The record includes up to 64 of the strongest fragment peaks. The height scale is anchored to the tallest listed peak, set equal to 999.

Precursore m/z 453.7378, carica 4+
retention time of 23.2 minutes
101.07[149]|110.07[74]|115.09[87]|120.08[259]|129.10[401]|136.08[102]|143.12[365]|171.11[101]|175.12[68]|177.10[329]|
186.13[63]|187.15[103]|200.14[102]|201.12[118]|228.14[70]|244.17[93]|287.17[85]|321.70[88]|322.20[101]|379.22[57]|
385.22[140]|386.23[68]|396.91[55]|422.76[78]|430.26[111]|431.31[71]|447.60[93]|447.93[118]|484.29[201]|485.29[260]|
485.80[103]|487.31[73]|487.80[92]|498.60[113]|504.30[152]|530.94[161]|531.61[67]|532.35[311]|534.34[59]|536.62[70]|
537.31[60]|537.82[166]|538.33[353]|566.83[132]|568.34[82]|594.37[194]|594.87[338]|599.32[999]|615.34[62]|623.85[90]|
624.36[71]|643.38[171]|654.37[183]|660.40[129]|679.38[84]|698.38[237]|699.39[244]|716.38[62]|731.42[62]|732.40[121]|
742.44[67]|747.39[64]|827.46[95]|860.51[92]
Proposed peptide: GFNGEGDKYLGVPFRR
Match probability: 0.99
Calculated monoisotopic mass: 1810.9115 Da | Precursor error: +5.9 ppm | Precursor neutral mass: 1810.922 Da | Order not fixed by the main ion series: G1-F2, G4-E5, G6-D7, G11-R15
Peak identities:
* 120.08 = Imm-F
* 136.08 = Imm-Y
* 175.12 = y_1
* 177.10 = a_2
* 422.76 = y_7²⁺
* 498.60 = y_13³⁺
* 504.30 = y_8²⁺
* 536.62 = y_14³⁺
* 568.34 = y_9²⁺
* 654.37 = y_11²⁺
* 731.42 = y_6
* 747.39 = y_13²⁺
Further peaks fit a co-eluting peptide: RIDVDVQTGKVK, charge 3, m/z 453.26; its peaks: b_3 385.22, b_4 484.29, y_5 532.35, b_5 599.32, y_6 660.40, b_6 698.38

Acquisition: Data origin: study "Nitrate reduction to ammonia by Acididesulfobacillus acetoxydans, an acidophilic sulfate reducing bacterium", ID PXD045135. Sample source (organism): Acididesulfobacillus acetoxydans. The sample: strain: DSM 29876; material: cells; medium: anoxic basal medium with glycerol and yeast extract; time: mid-exponential phase; treatment: sulfate as electron acceptor (20 mM sulfate). enzyme=trypsin. Fragmentation was carried out by HCD, with Orbitrap Exploris 480 as the instrument.